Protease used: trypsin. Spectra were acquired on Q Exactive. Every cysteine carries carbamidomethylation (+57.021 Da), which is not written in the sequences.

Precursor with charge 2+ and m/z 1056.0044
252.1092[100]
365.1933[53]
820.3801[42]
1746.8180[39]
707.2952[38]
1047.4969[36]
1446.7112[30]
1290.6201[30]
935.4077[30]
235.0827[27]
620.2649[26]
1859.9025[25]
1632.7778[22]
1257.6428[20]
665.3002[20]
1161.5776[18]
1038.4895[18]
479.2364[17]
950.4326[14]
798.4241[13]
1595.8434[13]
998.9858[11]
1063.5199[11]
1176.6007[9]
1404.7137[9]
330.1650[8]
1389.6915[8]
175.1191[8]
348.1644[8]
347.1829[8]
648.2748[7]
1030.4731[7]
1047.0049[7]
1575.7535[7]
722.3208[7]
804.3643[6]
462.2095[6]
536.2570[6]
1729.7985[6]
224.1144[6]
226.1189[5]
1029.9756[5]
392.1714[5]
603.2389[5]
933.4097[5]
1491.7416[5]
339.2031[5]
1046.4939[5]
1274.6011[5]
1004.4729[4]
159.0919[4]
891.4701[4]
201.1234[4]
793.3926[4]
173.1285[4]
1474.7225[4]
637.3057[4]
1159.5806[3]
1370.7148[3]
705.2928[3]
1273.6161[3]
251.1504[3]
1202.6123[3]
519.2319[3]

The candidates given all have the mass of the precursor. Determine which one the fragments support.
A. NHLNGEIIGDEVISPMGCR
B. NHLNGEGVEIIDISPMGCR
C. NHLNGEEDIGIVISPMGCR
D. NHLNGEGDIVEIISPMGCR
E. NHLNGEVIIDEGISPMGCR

The answer is B, NHLNGEGVEIIDISPMGCR. Matched b and y ion counts: 20 for A, 26 for B, 19 for C, 22 for D and 18 for E.

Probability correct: 99%
Fragment assignments:
ion	m/z
y1	175.1191
y3	392.1714
y5	620.2649
y6	707.2952
y7	820.3801
y8	935.4077
y10	1161.5776
y11	1290.6201
y12	1389.6915
y13	1446.7112
y14	1575.7535
y15	1632.7778
y16	1746.8180
y17	1859.9025
y18++	998.9858
b2	252.1092
b3	365.1933
b4	479.2364
b5	536.2570
b6	665.3002
b7	722.3208
b9	950.4326
b10	1063.5199
b11	1176.6007
b13	1404.7137
b14	1491.7416
y5-NH3	603.2389
y9-H2O	1030.4731
y16-NH3	1729.7985
b2-NH3	235.0827
b3-H2O	347.1829
b3-NH3	348.1644
b4-NH3	462.2095
b5-NH3	519.2319
b6-NH3	648.2748
b7-NH3	705.2928
b8-NH3	804.3643
b9-NH3	933.4097
b10-NH3	1046.4939
b11-NH3	1159.5806
b12-H2O	1273.6161
b12-NH3	1274.6011
b14-NH3	1474.7225
a2	224.1144
a6	637.3057
p-H2O++	1047.0049
p-NH3++	1047.4969
int. IS-CO	173.1285
int. IS	201.1234
int. HL	251.1504